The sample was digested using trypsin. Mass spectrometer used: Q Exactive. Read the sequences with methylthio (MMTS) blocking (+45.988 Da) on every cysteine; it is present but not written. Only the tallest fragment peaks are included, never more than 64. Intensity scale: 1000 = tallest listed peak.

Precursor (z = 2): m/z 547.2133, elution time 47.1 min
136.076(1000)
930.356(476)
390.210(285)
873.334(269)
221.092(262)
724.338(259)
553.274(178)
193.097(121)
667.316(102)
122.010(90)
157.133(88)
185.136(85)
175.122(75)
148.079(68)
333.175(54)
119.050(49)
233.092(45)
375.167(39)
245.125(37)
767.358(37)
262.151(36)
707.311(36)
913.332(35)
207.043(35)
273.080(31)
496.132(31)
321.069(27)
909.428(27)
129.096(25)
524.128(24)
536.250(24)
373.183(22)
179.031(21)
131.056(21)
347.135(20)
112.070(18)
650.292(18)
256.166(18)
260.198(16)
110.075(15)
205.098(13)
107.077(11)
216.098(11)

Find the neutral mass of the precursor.
First m/z − 1.00728, then × 2: 1092.412 Da.

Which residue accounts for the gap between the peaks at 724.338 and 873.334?
Subtraction gives 148.996, which matches the residue mass of cysteine (C) with methylthio (MMTS) blocking (148.997).

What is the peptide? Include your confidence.
YGCGNYGASR
Conf.: secure

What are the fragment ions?
262.15 (y2), 390.21 (y4), 553.27 (y5), 667.32 (y6), 724.34 (y7), 873.33 (y8), 930.36 (y9), 221.09 (b2), 245.13 (y2-NH3), 373.18 (y4-NH3), 536.25 (y5-NH3), 650.29 (y6-NH3), 707.31 (y7-NH3), 913.33 (y9-NH3), 524.13 (b5-NH3), 193.10 (a2), 216.10 (internal GAS), 321.07 (internal CGN), 136.08 (Y immonium)